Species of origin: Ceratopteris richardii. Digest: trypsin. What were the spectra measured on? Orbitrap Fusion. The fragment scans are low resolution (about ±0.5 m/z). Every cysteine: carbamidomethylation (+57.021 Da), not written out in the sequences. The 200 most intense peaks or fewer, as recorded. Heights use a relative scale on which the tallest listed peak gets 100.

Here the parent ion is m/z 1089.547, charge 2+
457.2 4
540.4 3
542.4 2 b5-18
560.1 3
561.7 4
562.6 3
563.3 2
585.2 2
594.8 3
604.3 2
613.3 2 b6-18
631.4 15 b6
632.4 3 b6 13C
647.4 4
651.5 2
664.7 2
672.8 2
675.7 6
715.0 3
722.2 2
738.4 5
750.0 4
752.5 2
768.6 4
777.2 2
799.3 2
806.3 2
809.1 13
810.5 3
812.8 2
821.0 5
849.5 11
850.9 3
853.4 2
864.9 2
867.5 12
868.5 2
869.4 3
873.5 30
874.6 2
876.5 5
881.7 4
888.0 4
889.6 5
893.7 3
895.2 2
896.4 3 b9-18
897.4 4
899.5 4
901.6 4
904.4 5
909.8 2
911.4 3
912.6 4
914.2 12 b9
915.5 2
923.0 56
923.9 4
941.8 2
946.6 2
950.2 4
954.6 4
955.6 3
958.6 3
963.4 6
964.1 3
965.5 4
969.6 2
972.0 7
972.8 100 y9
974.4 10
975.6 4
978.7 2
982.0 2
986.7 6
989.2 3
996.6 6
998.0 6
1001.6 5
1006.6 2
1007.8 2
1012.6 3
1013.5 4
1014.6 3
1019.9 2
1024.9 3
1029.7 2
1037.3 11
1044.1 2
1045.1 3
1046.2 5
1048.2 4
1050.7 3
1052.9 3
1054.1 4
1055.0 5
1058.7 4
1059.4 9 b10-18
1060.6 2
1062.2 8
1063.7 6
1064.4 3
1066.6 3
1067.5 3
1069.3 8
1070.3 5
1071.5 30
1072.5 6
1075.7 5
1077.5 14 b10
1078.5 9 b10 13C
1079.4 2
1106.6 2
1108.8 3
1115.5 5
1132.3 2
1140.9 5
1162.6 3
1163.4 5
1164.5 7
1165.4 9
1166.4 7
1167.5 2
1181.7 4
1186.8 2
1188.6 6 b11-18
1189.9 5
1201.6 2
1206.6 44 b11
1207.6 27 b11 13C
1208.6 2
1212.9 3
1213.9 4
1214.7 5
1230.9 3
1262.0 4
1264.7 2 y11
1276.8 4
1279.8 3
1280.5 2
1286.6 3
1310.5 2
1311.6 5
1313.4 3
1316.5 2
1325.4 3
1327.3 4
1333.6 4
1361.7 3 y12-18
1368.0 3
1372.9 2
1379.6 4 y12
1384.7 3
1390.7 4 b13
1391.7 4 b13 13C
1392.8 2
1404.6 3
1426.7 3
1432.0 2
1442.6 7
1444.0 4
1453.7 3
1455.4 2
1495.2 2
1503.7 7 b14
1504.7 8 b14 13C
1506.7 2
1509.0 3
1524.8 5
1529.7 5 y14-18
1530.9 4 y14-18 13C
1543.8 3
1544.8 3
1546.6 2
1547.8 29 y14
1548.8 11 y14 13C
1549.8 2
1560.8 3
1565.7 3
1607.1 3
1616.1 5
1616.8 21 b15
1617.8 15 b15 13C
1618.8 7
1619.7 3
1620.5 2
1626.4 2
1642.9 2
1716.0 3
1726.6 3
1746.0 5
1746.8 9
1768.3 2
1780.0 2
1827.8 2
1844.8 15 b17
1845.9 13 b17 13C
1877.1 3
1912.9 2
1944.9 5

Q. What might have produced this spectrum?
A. LLGFEAPADYEPSLIEVVES
Reliability: very high

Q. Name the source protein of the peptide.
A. phosphoglycerate mutase (2,3-diphosphoglycerate-independent) (KP509_03G047400, A0A8T2V3S1), residues 543 to 562.

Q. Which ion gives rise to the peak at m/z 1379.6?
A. m/z 1379.6 corresponds to y12, i.e. the last 12 residues (DYEPSLIEVVES), charge 1+.

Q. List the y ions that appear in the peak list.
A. y9, y11, y12 and y14.